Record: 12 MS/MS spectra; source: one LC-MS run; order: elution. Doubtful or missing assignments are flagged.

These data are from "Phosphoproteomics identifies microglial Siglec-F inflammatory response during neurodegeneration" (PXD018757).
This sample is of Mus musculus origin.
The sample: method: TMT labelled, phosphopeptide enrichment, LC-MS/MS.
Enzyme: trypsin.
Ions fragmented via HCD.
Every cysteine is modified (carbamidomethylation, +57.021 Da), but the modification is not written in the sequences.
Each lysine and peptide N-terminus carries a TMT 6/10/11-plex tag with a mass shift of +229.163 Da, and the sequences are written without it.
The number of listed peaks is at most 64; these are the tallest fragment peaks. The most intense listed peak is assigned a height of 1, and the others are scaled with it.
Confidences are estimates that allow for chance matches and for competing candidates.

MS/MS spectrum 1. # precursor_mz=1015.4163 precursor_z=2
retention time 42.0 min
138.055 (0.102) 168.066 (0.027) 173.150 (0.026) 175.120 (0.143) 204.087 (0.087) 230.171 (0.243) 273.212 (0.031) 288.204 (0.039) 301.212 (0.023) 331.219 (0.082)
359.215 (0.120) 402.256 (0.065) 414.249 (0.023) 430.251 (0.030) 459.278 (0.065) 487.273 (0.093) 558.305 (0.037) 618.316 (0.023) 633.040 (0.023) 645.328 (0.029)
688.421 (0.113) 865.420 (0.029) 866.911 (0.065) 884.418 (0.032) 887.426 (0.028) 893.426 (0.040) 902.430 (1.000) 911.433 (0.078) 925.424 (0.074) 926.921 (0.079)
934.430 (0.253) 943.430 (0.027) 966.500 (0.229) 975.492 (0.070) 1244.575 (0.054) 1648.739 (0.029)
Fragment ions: 902.430 b6-CH4SO; 230.171 cleaved tag; 175.120 y1; 359.215 b1; 487.273 b2; 331.219 a1; 459.278 a2; 288.204 y2; 558.305 y6-H3PO4; 645.328 y7-H3PO4; 618.316 b3; 414.249 y4-H3PO4
Best candidate: EQMM[+15.9949]NSSM[+15.9949]SSGSGS[+79.9663]LR [70%] or EQMM[+15.9949]NSSM[+15.9949]SSGS[+79.9663]GSLR [20%]

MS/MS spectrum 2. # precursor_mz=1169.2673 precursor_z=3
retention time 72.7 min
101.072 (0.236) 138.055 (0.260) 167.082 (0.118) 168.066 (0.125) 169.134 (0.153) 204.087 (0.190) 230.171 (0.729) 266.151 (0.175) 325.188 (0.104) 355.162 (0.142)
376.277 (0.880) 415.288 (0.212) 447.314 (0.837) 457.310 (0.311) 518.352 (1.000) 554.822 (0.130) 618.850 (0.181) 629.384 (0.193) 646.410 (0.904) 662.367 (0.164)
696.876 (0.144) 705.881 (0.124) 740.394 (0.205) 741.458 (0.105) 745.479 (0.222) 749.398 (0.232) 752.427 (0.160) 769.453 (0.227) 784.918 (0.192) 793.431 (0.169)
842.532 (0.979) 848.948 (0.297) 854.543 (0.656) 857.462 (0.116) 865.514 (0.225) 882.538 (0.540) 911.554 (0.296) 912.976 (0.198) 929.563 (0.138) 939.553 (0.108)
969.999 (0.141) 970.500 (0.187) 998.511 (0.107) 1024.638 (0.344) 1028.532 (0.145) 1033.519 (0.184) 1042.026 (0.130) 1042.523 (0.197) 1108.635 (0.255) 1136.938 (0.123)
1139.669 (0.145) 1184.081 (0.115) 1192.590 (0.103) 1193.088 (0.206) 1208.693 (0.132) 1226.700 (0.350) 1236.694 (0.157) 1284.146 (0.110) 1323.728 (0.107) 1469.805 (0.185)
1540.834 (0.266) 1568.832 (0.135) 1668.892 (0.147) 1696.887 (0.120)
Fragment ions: 518.352 y3; 842.532 y6; 646.410 y4; 376.277 y1; 447.314 y2; 230.171 cleaved tag; 854.543 a6; 882.538 b6; 1226.700 y10-H3PO4; 1024.638 y8-H3PO4; 457.310 b2; 848.948 b14++; 911.554 y7-H3PO4; 1540.834 a13; 1108.635 b8; 101.072 immonium Q; 749.398 b12++; 769.453 b5; 865.514 b6-NH3; 745.479 y5; 1193.088 b21++ M+1; 740.394 b12-H2O++; 912.976 b15++; 1042.523 b18++ M+1; 629.384 y4-NH3; 784.918 b13++; 970.500 b16++ M+1; 1033.519 b18-NH3++; 618.850 b9++; 662.367 b10++; 752.427 b5-NH3; 1236.694 b9; 1668.892 a14; 1139.669 y9-H3PO4; 696.876 b11-H2O++; 355.162 internal PEQ; 969.999 b16++; 1568.832 b13; 1208.693 a9; 1042.026 b18++; 554.822 b8++; 705.881 b11++; 1696.887 b14; 1184.081 b21-NH3++; 998.511 b17++; 1323.728 b10; 741.458 a5; 325.188 internal PVQ; 1192.590 b21++
Best candidate: ARPSQLPEQSSSAQQNGSVSDIS[+79.9663]PVQAAK [99%]
Theoretical neutral mass: 3504.7615 Da
Residues whose order the peaks leave open: A1-R2, P3-Q5, P7-E8, V19-D21, I22-S23

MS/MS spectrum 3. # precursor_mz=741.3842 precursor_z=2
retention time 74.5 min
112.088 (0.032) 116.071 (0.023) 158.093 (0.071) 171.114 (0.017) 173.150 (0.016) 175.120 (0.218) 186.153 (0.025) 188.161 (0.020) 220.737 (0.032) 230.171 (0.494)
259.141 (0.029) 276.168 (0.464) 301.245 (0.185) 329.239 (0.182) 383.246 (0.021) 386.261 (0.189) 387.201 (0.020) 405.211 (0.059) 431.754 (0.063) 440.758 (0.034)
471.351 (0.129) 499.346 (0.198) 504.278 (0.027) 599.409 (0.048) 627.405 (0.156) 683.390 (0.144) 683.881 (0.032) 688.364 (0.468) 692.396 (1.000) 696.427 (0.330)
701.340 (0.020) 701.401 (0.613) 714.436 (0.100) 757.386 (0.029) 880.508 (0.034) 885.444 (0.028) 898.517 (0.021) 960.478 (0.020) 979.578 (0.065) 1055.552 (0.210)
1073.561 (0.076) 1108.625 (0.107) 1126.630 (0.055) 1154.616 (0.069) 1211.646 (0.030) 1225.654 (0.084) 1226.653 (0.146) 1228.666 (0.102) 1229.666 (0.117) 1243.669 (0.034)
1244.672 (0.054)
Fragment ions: 692.396 precursor-H3PO4++; 230.171 cleaved tag; 688.364 y6; 276.168 y2; 696.427 b5-H3PO4; 175.120 y1; 1055.552 y10-H3PO4; 499.346 b3; 386.261 b2; 301.245 a1; 329.239 b1; 627.405 b4; 471.351 a3; 1108.625 b9-H3PO4; 158.093 y1-NH3; 979.578 b8-H3PO4; 405.211 y3; 599.409 a4; 880.508 b7-H3PO4; 112.088 immonium R-NH3; 259.141 y2-NH3; 757.386 y7-H3PO4; 885.444 y8-H3PO4; 504.278 y4; 960.478 b7-H2O; 387.201 y3-H2O; 171.114 internal GL
Best candidate: VGLQS[+79.9663]PSVETR [98%]
Theoretical neutral mass: 1480.7490 Da
Residues whose order the peaks leave open: P6-S7

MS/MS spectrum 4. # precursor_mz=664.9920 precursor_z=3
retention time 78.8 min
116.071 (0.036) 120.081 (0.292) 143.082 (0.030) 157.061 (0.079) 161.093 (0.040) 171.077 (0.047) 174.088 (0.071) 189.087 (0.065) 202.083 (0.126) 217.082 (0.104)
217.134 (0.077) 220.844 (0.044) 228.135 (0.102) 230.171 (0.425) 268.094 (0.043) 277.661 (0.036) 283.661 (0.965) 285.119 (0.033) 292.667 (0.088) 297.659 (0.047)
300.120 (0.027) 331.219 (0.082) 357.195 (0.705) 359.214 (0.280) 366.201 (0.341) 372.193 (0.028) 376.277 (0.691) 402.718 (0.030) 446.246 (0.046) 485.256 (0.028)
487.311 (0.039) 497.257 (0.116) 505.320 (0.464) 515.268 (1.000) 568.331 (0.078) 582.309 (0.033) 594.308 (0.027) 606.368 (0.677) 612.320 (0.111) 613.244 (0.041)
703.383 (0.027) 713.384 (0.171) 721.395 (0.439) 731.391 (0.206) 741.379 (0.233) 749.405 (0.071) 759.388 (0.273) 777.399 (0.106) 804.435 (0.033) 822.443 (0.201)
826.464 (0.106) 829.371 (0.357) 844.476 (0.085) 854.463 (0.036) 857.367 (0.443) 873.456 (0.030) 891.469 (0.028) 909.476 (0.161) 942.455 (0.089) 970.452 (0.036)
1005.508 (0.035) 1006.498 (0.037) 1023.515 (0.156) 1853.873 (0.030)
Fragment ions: 515.268 b3-H3PO4; 376.277 y1; 606.368 y3; 505.320 y2; 857.367 b5; 721.395 y4; 230.171 cleaved tag; 829.371 a5; 120.081 immonium F; 359.214 b1; 759.388 b5-H3PO4; 822.443 y5; 909.476 y6; 1023.515 y7; 202.083 internal NS; 612.320 b4-H3PO4; 217.082 internal TD; 228.135 internal IN; 942.455 a6; 331.219 a1; 174.088 internal NS-CO; 189.087 internal ST; 171.077 internal ST-H2O; 446.246 b2; 613.244 b3; 161.093 internal ST-CO; 487.311 y2-H2O; 1006.498 y7-NH3; 970.452 b6; 1005.508 y7-H2O; 804.435 y5-H2O; 402.718 y5-H2O++; 891.469 y6-H2O; 703.383 y4-H2O
Best candidate: ESS[+79.9663]PFINSTDTEK [98%]
Theoretical neutral mass: 1991.9495 Da
Residues whose order the peaks leave open: P4-F5

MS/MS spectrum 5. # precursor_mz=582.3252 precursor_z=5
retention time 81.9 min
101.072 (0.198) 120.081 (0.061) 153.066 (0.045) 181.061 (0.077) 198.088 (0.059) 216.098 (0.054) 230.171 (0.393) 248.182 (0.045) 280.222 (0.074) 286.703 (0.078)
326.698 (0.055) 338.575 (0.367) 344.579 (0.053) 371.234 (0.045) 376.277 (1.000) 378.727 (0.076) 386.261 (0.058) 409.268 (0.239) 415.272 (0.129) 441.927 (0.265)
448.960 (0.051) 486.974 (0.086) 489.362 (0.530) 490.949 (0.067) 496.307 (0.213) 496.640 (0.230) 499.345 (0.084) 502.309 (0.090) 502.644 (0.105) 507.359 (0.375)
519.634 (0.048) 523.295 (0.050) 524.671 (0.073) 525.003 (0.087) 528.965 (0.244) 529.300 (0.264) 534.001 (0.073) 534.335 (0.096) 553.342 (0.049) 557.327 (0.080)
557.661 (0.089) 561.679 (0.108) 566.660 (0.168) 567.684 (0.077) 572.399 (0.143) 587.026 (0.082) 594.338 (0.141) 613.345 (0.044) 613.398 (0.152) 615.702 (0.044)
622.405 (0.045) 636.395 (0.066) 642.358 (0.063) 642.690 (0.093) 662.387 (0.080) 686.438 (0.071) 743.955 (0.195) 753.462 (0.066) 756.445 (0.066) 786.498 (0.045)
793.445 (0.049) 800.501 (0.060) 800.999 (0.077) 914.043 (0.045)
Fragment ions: 376.277 y1; 489.362 y2; 230.171 cleaved tag; 507.359 b3-H3PO4++; 441.927 b5+++; 529.300 b7+++ M+1; 528.965 b7+++; 101.072 immonium Q; 743.955 b7-H3PO4++; 566.660 b8+++; 613.398 b5-H3PO4++; 572.399 y3-CH4SO; 662.387 b5++; 800.999 b8-H3PO4++ M+1; 686.438 y4-CH4SO; 490.949 b6+++; 636.395 y3; 120.081 immonium F; 800.501 b8-H3PO4++; 371.234 b3+++
Best candidate: KKS[+79.9663]PDFNLTGSQSNM[+15.9949]LK [99%]
Theoretical neutral mass: 2906.5748 Da
Residues whose order the peaks leave open: K1-S3, P4-D5, T9-N14

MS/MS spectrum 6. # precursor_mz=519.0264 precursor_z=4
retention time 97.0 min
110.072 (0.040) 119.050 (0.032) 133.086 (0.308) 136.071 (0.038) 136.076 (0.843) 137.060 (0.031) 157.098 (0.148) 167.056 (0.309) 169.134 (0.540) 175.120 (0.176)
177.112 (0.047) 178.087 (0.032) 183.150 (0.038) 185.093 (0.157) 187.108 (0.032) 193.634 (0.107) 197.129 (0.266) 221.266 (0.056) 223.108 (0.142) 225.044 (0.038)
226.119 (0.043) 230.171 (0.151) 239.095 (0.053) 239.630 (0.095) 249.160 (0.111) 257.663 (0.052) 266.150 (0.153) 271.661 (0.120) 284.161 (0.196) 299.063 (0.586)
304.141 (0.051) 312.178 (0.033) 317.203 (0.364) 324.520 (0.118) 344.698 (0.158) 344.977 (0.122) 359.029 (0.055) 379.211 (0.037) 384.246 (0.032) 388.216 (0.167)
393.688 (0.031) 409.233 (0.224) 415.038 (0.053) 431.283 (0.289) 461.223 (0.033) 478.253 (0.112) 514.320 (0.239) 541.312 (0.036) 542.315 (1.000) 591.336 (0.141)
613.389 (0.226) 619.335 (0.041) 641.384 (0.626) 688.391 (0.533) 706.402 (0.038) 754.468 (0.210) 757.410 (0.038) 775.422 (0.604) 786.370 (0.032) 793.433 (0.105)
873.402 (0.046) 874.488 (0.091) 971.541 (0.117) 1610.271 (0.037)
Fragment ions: 542.315 b3; 136.076 immonium Y; 641.384 b4; 775.422 y7-H3PO4; 169.134 internal PV-CO; 688.391 y6-H3PO4; 317.203 b1; 197.129 internal PV; 514.320 a3; 613.389 a4; 409.233 y3; 754.468 b5; 284.161 internal SPV; 175.120 y1; 388.216 y7-H3PO4++; 344.698 y6-H3PO4++; 185.093 internal SP; 266.150 internal SPV-H2O; 230.171 cleaved tag; 157.098 internal SP-CO; 591.336 y5-H3PO4; 971.541 y9-H3PO4; 478.253 y4-H3PO4; 239.630 y4-H3PO4++; 874.488 y8-H3PO4; 873.402 y7; 226.119 internal PQ; 110.072 immonium H; 312.178 y2; 187.108 internal VS; 786.370 y6; 393.688 y6++
Best candidate: SPQVLYSPVSPLS[+79.9663]PHR [99%]
Theoretical neutral mass: 2072.0659 Da
Residues whose order the peaks leave open: P2-Q3, Y6-V9, P11-S13

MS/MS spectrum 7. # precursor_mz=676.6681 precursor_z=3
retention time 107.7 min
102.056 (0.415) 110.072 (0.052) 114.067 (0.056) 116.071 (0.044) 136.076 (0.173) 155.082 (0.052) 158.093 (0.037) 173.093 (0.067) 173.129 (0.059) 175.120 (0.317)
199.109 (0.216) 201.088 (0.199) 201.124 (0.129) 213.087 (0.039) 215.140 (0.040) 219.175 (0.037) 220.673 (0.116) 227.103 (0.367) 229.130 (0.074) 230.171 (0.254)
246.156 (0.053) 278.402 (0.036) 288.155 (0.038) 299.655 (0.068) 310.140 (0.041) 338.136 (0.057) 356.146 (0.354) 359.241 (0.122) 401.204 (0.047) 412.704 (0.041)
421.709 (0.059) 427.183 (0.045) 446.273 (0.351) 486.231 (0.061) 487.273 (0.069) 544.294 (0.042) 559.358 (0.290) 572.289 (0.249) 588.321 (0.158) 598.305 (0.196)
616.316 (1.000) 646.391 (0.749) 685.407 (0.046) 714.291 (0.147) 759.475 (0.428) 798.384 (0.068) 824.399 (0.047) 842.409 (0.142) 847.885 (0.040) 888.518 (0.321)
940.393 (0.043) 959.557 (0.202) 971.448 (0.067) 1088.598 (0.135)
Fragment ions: 616.316 b4-H3PO4; 646.391 y6; 759.475 y7; 102.056 immonium E; 227.103 internal EP; 356.146 internal EPE; 446.273 y4; 888.518 y8; 175.120 y1; 559.358 y5; 230.171 cleaved tag; 199.109 internal EP-CO; 959.557 y9; 201.088 internal EA; 714.291 b4; 842.409 b6-H3PO4; 1088.598 y10; 201.124 internal LS; 359.241 y3; 229.130 y2-NH3; 487.273 b3-H3PO4; 173.093 internal EA-CO; 971.448 b7-H3PO4; 173.129 internal LS-CO; 338.136 internal EPE-H2O; 246.156 y2; 401.204 internal AELS; 427.183 internal PEEA; 940.393 b6; 847.885 y15-NH3++; 288.155 internal SLS; 158.093 y1-NH3
Best candidate: STS[+79.9663]EPEEAELSLSLAR [45%] or ST[+79.9663]SEPEEAELSLSLAR [25%] or S[+79.9663]TSEPEEAELSLSLAR [25%]

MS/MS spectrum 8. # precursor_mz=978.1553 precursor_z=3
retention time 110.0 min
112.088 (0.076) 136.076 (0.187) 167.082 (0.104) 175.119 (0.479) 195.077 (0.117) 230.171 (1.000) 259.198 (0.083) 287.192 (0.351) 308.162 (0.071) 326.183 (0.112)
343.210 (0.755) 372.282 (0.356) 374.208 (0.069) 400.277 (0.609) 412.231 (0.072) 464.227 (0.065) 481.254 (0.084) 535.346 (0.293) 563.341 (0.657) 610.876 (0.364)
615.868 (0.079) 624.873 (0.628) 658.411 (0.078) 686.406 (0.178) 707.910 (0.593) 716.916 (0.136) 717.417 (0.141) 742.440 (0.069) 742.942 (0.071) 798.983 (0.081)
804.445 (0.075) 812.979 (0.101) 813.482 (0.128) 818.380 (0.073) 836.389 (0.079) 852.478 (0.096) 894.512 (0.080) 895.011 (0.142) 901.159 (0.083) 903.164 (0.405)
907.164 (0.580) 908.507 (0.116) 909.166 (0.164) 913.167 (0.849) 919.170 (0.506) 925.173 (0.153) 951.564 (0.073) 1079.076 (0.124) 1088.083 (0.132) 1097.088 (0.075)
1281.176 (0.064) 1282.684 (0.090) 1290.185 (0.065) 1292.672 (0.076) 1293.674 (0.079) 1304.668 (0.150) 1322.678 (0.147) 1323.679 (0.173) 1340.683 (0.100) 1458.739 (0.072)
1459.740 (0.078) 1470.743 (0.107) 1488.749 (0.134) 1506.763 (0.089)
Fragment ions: 230.171 cleaved tag; 343.210 y3; 563.341 b3; 624.873 b8++; 400.277 b2; 707.910 b10-H3PO4++; 175.119 y1; 372.282 a2; 287.192 b1; 535.346 a3; 136.076 immonium Y; 686.406 internal PGSSK; 1323.679 y12-H3PO4 M+1; 1322.678 y12-H3PO4; 895.011 b13-H3PO4++ M+1; 717.417 b5; 813.482 b12-H3PO4++ M+1; 326.183 y3-NH3; 812.979 b12-H3PO4++; 259.198 a1; 894.512 b13-H3PO4++; 615.868 b8-H2O++; 836.389 y8-H3PO4; 112.088 immonium R-NH3; 804.445 b6; 412.231 y4-H3PO4; 374.208 internal LYP
Best candidate: GLYPGSSKPS[+79.9663]PIYISSYSS[+79.9663]PAR [50%] or GLYPGSS[+79.9663]KPSPIYISSYSS[+79.9663]PAR [15%] or GLYPGSSKPS[+79.9663]PIYIS[+79.9663]SYSSPAR [10%] or GLYPGSSKPS[+79.9663]PIYISS[+79.9663]YSSPAR [5%] or other [20%]

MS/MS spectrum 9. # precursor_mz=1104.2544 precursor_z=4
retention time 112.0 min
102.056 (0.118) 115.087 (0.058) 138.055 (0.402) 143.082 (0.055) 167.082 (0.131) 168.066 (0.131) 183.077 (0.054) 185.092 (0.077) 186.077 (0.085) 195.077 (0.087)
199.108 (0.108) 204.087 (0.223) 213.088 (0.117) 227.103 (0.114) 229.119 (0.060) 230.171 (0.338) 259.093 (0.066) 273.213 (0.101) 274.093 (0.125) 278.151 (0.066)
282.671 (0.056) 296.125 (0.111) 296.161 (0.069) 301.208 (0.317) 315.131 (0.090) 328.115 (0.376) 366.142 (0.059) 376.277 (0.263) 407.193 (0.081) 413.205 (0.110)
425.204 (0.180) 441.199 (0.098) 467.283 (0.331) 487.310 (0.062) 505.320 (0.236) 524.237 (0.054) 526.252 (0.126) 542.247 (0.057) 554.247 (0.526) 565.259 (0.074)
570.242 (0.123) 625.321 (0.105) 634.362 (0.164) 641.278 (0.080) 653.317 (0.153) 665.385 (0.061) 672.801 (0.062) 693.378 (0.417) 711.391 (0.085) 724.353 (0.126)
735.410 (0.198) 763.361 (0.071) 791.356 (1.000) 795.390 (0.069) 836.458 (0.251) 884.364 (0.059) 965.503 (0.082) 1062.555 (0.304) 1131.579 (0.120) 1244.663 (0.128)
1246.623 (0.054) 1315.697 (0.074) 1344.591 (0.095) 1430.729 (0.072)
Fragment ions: 791.356 b5; 554.247 internal PPTEE; 693.378 b5-H3PO4; 328.115 internal PDD; 230.171 cleaved tag; 467.283 b3-H3PO4; 301.208 b1; 1062.555 y7; 376.277 y1; 836.458 y5; 505.320 y2; 735.410 y4; 425.204 internal EPPT; 634.362 y3; 653.317 internal PPTEEV; 1244.663 y9-H3PO4; 570.242 internal PDDLE; 1131.579 y8-H3PO4; 102.056 immonium E; 213.088 internal PD; 227.103 internal PE; 199.108 internal PT; 273.213 a1; 441.199 internal PDDL; 1344.591 b10; 315.131 internal AQD; 965.503 y6; 641.278 internal PDDLEA; 185.092 internal PD-CO; 1315.697 y10-H3PO4; 565.259 b3; 1430.729 y11-H3PO4; 763.361 a5; 296.161 internal PPT; 259.093 internal EE; 278.151 internal PPT-H2O; 487.310 y2-H2O; 229.119 internal EV; 115.087 internal AA-CO; 143.082 internal AA; 1246.623 b10-H3PO4
Best candidate: APS[+79.9663]PEPPTEEVAAETNSTPDDLEAQDALS[+79.9663]PETTEEK [90%]
Theoretical neutral mass: 4412.9603 Da
Residues whose order the peaks leave open: P2-S3, P4-E5, P6-E10, V11-S29

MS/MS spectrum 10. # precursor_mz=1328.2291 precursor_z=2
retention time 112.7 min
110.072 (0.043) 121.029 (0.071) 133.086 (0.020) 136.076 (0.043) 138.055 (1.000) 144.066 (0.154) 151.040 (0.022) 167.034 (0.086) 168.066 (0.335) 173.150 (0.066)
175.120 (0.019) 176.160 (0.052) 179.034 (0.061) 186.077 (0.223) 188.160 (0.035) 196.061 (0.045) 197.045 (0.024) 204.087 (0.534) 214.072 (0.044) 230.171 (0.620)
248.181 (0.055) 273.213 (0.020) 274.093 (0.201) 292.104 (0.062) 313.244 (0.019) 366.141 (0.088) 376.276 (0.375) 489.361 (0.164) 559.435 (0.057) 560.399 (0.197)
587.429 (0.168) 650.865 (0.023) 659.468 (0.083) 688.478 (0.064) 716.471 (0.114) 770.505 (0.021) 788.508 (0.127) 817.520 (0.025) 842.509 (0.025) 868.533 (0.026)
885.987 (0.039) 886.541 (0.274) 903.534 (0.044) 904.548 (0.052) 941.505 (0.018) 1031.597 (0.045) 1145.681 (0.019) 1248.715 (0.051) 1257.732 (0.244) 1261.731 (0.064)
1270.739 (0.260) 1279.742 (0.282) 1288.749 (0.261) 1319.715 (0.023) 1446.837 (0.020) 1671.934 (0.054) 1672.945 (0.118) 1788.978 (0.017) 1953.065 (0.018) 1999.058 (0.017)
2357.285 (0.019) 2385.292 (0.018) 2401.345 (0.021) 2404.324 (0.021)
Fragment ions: 230.171 cleaved tag; 376.276 y1; 886.541 b4-H3PO4; 560.399 y3; 587.429 b1; 489.361 y2; 788.508 y5; 716.471 b2; 659.468 y4; 688.478 a2; 559.435 a1; 1671.934 y13; 1031.597 y7; 903.534 y6; 817.520 b3; 1319.715 precursor-NH3++; 650.865 b8-H3PO4++; 770.505 y5-H2O
Best candidate: KETS[+79.9663]PETSLIQDEVALK [80%] or KETSPETS[+79.9663]LIQDEVALK [10%] or KETSPET[+79.9663]SLIQDEVALK [5%]

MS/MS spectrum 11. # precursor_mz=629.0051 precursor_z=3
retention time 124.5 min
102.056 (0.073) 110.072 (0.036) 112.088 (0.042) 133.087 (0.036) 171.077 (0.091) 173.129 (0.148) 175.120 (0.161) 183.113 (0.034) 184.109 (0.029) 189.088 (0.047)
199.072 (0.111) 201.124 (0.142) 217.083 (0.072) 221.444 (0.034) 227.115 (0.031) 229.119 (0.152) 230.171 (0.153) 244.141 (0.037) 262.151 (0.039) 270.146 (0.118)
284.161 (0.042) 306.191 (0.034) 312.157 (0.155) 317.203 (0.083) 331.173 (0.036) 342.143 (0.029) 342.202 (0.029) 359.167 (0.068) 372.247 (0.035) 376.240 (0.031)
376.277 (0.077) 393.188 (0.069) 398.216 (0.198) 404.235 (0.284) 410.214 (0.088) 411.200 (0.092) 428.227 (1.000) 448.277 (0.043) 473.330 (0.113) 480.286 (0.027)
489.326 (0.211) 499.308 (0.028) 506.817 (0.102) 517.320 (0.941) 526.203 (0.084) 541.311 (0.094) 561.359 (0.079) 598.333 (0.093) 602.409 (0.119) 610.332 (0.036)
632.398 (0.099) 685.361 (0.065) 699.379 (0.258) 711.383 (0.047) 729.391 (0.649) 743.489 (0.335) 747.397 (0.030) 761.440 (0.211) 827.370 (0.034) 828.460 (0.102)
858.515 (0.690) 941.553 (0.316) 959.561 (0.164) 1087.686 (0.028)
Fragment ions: 428.227 y4-H3PO4; 517.320 b3; 858.515 b6; 729.391 y7-H3PO4; 743.489 b5; 941.553 b7-H2O; 404.235 b2; 489.326 a3; 959.561 b7; 175.120 y1; 230.171 cleaved tag; 229.119 internal LD; 173.129 internal SL-CO; 201.124 internal SL; 199.072 internal DT-H2O; 828.460 y8-H3PO4; 541.311 y5-H3PO4; 171.077 internal TS-H2O; 526.203 y4; 317.203 b1; 217.083 internal DT; 189.088 internal TS; 112.088 immonium R-NH3; 262.151 y2; 244.141 y2-H2O; 331.173 y3-H3PO4; 827.370 y7; 183.113 internal SL-H2O; 376.240 a2; 342.202 internal LLD; 499.308 b3-H2O
Best candidate: SSLLLDTVTSIPS[+79.9663]SR [65%] or SSLLLDTVTSIPSS[+79.9663]R [35%]

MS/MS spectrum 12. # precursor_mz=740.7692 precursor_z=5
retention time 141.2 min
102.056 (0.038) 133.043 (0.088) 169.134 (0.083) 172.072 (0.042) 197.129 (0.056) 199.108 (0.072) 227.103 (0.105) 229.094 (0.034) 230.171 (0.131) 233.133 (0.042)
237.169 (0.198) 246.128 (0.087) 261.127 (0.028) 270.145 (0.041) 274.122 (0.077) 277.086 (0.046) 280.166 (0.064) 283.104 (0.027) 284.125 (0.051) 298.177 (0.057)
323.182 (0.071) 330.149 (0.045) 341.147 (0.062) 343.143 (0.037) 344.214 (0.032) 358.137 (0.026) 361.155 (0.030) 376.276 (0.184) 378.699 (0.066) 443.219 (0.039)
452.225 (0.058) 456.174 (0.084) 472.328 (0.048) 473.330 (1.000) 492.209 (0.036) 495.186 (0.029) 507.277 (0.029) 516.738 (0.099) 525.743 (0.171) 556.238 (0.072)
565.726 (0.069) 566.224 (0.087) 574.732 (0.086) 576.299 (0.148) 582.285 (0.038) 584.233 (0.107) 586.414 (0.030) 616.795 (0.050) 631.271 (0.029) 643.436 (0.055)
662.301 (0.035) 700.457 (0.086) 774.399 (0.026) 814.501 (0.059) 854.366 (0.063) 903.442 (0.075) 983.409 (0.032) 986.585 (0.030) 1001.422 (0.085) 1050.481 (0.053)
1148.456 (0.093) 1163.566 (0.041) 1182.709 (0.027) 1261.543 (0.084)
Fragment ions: 473.330 y2; 237.169 y2++; 376.276 y1; 576.299 b3-H3PO4; 230.171 cleaved tag; 227.103 internal PE; 1148.456 b7; 133.043 immonium C(cam); 246.128 internal IC-CO; 700.457 y5; 1001.422 b6; 456.174 internal PEGGD; 1261.543 b8; 169.134 internal PV-CO; 274.122 internal IC; 903.442 b6-H3PO4; 199.108 internal PT; 280.166 internal PVT-H2O; 854.366 b5-H2O; 341.147 internal PEGG; 814.501 y6; 298.177 internal PVT; 197.129 internal PV; 643.436 y4; 1050.481 b7-H3PO4; 284.125 internal PEG; 277.086 internal EM[+15.9949]; 172.072 internal NG; 233.133 internal M[+15.9949]I-CO; 1163.566 b8-H3PO4; 102.056 immonium E; 343.143 internal CIS-H2O; 229.094 internal NGG; 344.214 b1; 983.409 b6-H2O; 361.155 internal CIS; 586.414 y3; 986.585 y8; 507.277 b2; 261.127 internal M[+15.9949]I; 1182.709 y10; 774.399 b5-H3PO4
Best candidate: NYS[+79.9663]PTEM[+15.9949]ICISSLLPEGGDGAPVTANGGLPK [99%]
Theoretical neutral mass: 3698.7979 Da
Residues whose order the peaks leave open: S3-E6, C9-A21, P22-V23, T24-A25